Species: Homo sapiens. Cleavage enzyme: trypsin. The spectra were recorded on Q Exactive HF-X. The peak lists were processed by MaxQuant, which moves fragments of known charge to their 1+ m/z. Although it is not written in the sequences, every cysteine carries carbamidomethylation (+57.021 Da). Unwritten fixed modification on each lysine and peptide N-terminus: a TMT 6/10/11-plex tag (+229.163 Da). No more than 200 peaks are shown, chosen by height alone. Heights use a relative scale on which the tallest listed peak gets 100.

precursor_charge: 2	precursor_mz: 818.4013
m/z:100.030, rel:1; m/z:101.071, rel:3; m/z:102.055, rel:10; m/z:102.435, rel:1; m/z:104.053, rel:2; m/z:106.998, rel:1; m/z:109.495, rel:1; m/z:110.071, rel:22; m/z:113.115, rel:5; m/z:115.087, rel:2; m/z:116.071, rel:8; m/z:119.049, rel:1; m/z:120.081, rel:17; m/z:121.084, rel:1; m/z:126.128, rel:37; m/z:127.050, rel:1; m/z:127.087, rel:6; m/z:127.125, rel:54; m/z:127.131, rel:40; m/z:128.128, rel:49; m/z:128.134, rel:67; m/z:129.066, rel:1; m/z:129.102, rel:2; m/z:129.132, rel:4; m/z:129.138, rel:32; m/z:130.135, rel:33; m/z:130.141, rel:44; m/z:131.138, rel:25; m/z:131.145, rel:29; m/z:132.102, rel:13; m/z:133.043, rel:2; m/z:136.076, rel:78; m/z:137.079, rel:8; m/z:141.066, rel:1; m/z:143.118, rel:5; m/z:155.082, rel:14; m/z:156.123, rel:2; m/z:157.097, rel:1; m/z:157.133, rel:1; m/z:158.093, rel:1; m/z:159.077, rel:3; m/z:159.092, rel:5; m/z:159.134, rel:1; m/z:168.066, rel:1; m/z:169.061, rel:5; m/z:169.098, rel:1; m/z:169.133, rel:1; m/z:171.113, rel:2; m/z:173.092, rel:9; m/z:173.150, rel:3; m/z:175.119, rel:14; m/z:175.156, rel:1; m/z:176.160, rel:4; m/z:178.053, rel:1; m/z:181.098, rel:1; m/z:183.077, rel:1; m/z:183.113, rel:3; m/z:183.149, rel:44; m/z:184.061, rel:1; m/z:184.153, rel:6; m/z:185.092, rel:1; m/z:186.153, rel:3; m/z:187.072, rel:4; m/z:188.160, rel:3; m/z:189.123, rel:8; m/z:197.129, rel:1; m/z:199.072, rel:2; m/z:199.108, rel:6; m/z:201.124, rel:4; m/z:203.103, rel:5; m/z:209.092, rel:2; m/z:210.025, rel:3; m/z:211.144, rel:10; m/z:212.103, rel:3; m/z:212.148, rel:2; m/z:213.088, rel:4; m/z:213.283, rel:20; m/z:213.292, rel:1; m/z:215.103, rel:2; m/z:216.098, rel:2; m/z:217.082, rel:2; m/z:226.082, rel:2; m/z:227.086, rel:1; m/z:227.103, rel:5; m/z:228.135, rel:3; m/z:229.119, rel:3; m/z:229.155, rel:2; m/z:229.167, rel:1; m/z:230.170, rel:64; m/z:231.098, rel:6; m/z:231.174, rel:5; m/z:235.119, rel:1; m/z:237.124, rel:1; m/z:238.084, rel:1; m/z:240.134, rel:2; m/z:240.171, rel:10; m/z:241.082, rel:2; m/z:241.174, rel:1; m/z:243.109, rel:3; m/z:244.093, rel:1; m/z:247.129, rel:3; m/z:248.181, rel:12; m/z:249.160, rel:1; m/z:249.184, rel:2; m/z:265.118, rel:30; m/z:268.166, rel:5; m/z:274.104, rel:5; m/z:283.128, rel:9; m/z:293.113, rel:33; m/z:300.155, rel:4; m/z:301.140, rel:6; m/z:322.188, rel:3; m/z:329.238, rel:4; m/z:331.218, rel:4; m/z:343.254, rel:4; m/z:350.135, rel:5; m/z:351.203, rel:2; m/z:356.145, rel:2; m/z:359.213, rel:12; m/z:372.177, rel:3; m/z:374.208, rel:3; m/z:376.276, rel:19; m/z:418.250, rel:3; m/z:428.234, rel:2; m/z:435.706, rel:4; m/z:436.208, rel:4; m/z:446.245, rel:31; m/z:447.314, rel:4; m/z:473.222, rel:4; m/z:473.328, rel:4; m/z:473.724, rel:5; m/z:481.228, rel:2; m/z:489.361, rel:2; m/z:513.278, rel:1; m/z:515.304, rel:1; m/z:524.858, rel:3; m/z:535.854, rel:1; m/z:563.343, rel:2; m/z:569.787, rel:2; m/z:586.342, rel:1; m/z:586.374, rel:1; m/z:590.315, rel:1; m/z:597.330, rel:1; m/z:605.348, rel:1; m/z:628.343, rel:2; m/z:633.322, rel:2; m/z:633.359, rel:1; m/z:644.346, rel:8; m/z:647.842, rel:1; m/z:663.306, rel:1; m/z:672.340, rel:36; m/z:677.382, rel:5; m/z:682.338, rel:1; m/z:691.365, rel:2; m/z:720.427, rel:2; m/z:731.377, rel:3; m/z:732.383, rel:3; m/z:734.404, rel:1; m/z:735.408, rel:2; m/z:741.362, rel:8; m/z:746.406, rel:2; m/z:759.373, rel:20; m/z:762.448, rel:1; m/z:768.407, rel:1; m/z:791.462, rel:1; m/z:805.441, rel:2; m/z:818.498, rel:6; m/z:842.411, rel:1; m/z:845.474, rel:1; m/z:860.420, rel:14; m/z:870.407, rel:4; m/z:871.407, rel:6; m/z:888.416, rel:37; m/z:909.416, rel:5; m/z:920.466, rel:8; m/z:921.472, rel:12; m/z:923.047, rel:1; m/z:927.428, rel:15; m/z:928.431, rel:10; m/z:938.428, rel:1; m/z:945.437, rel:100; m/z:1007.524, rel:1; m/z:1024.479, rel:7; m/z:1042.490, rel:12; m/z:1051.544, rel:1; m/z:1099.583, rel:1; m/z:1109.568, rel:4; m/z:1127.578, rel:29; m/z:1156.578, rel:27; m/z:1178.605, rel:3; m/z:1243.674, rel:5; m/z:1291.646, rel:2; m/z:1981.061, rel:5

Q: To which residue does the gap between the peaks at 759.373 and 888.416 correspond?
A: The step is 129.043; glutamate (E) has residue mass 129.043 and matches it.

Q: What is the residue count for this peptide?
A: Its length is 13 residues.

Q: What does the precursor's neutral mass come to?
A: The expression (m/z − 1.00728) × 2 evaluates to 1634.788 Da.

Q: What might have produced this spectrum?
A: ESPESEGPIYEGL, almost certain, 99%

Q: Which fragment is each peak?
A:
* 945.437 = b7
* 136.076 = Y immonium
* 128.134 = reporter
* 230.170 = tag ion
* 127.125 = reporter
* 128.128 = reporter
* 130.141 = reporter
* 127.131 = reporter
* 888.416 = b6
* 126.128 = reporter
* 672.340 = b4
* 130.135 = reporter
* 129.138 = reporter
* 446.245 = b2
* 131.145 = reporter
* 131.138 = reporter
* 759.373 = b5
* 927.428 = b7-H2O
* 860.420 = a6
* 132.102 = y1
* 1042.490 = b8
* 359.213 = b1
* 928.431 = b7-H2O iso1
* 102.055 = E immonium
* 137.079 = Y immonium iso1
* 644.346 = a4
* 741.362 = b5-H2O
* 189.123 = y2
* 1024.479 = b8-H2O
* 350.135 = int. YEG
* 268.166 = int. GPI
* 231.174 = tag ion iso1
* 274.104 = int. SEG
* 870.407 = b6-H2O
* 300.155 = y3-H2O
* 129.132 = reporter
* 331.218 = a1
* 418.250 = a2
* 374.208 = int. PIY
* 731.377 = a5
* 171.113 = y2-H2O
* 428.234 = b2-H2O
* 481.228 = y4
* 691.365 = y6
* 515.304 = a3

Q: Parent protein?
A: Vacuolar protein sorting-associated protein 35 (VPS35, Q96QK1), residues 782 to 794.

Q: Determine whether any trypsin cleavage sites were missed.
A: None.

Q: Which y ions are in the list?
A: y1, y2, y4 and y6.